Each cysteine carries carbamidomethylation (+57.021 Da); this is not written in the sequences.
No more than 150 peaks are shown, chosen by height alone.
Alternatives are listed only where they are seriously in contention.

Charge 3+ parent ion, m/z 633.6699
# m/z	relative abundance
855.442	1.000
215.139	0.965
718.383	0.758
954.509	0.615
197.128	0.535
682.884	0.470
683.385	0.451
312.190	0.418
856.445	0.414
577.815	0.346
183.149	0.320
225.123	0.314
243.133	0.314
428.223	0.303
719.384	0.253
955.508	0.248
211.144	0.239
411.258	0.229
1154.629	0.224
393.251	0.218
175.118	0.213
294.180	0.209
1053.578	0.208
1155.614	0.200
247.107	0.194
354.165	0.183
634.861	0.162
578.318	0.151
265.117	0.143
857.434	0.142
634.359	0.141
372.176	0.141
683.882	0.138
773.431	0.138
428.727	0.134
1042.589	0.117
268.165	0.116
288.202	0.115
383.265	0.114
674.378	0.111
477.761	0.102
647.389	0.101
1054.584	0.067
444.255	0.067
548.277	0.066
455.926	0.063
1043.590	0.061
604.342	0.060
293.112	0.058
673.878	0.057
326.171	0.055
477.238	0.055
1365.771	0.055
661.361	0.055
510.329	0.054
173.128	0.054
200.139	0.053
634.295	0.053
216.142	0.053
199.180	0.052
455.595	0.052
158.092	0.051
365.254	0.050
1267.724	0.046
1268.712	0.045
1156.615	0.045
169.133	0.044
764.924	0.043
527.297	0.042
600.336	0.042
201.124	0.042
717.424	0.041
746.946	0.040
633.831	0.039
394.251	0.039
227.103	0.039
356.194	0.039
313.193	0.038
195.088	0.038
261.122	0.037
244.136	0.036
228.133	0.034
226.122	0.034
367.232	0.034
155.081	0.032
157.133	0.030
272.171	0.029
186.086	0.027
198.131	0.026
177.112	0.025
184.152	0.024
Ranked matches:
#1 ELEYPLTVVHGLANSTR (confidence 0.99)
Mods: none
Formula: C84H135N23O27
Theoretical neutral mass: 1897.9898 Da
Precursor error: -1.0 ppm
Share of listed intensity explained: 74%
Cleavages seen: 12 of 16
From protein: Probable chemotaxis transducer (PA4633, Q9HVF8)
Species: Pseudomonas aeruginosa
Order not shown by the fragments: E1-L2, P5-L6, N14-T16
Fragment matches: 158.092 y1-NH3+, 173.128 internal-TV-CO, 175.118 y1+, 183.149 internal-PL-CO, 184.152 internal-PL-CO isotope, 186.086 internal-AN, 195.088 internal-HG, 201.124 internal-TV, 211.144 internal-PL, 215.139 a2+, 216.142 a2+ isotope, 225.123 b2-H2O+, 243.133 b2+, 244.136 b2+ isotope, 261.122 internal-YP, 265.117 internal-EY-CO, 293.112 internal-EY, 294.180 internal-PLT-H2O, 312.190 internal-PLT, 313.193 internal-PLT isotope, 354.165 b3-H2O+, 356.194 internal-GLAN, 372.176 b3+, 411.258 internal-PLTV, 428.223 y8++, 428.727 y8++ isotope, 477.238 y4+, 477.761 y9++, 510.329 internal-PLTVV, 527.297 y10++, 548.277 y5+, 577.815 y11++, 578.318 y11++ isotope, 647.389 internal-PLTVVH, 661.361 y6+, 673.878 y13-H2O++, 682.884 y13++, 683.385 y13++ isotope, 683.882 y13++ 2nd isotope, 718.383 y7+, 719.384 y7+ isotope, 855.442 y8+, 856.445 y8+ isotope, 954.509 y9+, 955.508 y9+ isotope, 1053.578 y10+, 1054.584 y10+ isotope, 1154.629 y11+

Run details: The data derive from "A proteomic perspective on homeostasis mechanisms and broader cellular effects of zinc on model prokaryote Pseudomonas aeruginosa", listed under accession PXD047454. Sampled organism(s): Pseudomonas aeruginosa PAO1. Recorded for this sample: material: cells; medium: M9 minimal medium; time: 16 h (mid-log phase). Digestion: trypsin. The data come from Q Exactive.